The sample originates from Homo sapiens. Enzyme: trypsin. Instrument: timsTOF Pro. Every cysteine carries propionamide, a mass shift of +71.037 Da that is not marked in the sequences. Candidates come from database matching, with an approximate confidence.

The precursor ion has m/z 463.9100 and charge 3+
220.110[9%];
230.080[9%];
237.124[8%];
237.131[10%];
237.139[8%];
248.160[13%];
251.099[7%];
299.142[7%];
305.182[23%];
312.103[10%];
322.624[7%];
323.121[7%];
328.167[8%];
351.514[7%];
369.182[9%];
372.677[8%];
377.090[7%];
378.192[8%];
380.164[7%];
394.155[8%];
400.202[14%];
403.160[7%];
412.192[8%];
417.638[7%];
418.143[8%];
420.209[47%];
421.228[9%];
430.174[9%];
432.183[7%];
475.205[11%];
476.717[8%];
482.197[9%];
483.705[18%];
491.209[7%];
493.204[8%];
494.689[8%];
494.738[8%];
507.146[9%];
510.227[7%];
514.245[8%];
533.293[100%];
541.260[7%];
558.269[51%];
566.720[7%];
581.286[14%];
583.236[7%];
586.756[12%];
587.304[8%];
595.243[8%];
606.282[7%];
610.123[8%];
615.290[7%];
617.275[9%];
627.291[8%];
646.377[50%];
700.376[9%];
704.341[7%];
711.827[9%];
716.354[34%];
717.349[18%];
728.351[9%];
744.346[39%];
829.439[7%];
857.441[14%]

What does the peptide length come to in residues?
It has 12 residues.

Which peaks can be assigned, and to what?
248.160 [y2]; 305.182 [y3]; 420.209 [y4]; 533.293 [y5]; 646.377 [y6]; 400.202 [b3]; 558.269 [b5]; 744.346 [b6]; 372.677 [b6²⁺]; 716.354 [a6]

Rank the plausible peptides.
VHYTGWLLDGTK
Confidence: 99%